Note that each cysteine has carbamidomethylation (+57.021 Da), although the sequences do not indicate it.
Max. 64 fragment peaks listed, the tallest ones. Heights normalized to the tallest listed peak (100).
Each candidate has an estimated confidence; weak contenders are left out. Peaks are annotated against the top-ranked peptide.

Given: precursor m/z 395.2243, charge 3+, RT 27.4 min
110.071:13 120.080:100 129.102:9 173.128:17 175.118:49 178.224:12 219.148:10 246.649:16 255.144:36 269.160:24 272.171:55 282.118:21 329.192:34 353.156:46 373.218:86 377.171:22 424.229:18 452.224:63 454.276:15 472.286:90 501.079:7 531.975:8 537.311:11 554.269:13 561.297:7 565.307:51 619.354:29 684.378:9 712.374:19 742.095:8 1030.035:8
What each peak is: y1 +R 175.118, y2 +P 272.171, y3 +T 373.218, y4 +V 472.286, y5 +F 619.354, b3 +SGH 282.118, b4 +A 353.156, b5 +V 452.224, b6 +L 565.307, b7 +F 712.374, y2-NH3 255.144, y4-H2O 454.276, a5 424.229, a6 537.311, a7 684.378, imm H 110.071, imm F 120.080
Peptide call: SGHAVLFVTPR - confident
PTMs: none; Chemical formula: C54H86N16O14; Calculated mass: 1182.6509 Da; Mass error: +0.1 ppm; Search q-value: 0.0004; Protein match: ATP-dependent RNA helicase DeaD (deaD, A0R2A4); Position in protein: 357-367; Species: Mycolicibacterium smegmatis

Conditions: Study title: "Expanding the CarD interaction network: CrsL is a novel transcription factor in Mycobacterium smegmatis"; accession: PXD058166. The sample originates from Mycolicibacterium smegmatis. The sample: material: cells; genotype: CarD-FLAG; treatment: anhydrotetracycline induction; dose: 1 ng/mL anhydrotetracycline; time: exponential phase (6 h); medium: Middlebrook 7H9 with 0.2% glycerol and 0.05% Tween 80; extract: anti-FLAG immunoprecipitation eluate. Digestion was done with trypsin. The mass spectrometer used was Orbitrap Fusion Lumos, with HCD as the fragmentation method.